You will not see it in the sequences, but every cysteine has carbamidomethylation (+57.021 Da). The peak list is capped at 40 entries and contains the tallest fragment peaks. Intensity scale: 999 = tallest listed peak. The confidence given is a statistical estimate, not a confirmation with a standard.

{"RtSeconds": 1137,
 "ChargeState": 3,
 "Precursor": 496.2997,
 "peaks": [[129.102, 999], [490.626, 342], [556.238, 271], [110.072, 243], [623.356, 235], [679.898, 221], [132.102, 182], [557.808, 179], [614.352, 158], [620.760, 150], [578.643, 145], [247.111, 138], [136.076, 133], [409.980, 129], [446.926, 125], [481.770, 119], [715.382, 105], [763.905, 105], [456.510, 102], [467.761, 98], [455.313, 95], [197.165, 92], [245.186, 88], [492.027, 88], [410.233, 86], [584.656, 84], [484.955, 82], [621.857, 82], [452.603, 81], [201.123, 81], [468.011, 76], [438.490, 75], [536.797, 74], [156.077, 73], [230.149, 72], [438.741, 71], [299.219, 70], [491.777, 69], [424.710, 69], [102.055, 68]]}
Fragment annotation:
| m/z | ion |
|---|---|
| 132.102 | y1 +L |
| 245.186 | y2 +I |
| 623.356 | y10²⁺ |
| 679.898 | y11²⁺ +L |
| 557.808 | b9²⁺ |
| 621.857 | b10²⁺ +K |
| 614.352 | y10-H2O²⁺ |
| 490.626 | p-NH3³⁺ |
| 102.055 | imm E |
Call: KLTKQEEEKKIL - 0.90 or KIKKMEEEILLL - 0.05
More than one peptide fits the precursor and some of the fragments.
Modified residues: none; Formula: C66H119N17O21; Precursor error: +0.4 ppm; Matched intensity: 27%; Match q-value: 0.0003; Protein: Early endosome antigen 1 (EEA1, Q15075); Protein positions: 801-812; Protein's organism: Homo sapiens; Precursor neutral mass: 1485.877 Da

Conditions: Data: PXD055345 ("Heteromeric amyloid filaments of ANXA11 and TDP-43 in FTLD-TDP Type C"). Species of origin: Homo sapiens. Sample details: material: prefrontal cortex, sarkosyl-insoluble filament extract; clinical group: FTLD-TDP type C; extract: sarkosyl-insoluble, chymotrypsin digest; fraction: 1. The digest was prepared with chymotrypsin. Tandem mass spectra were obtained on Q Exactive Plus by means of HCD fragmentation.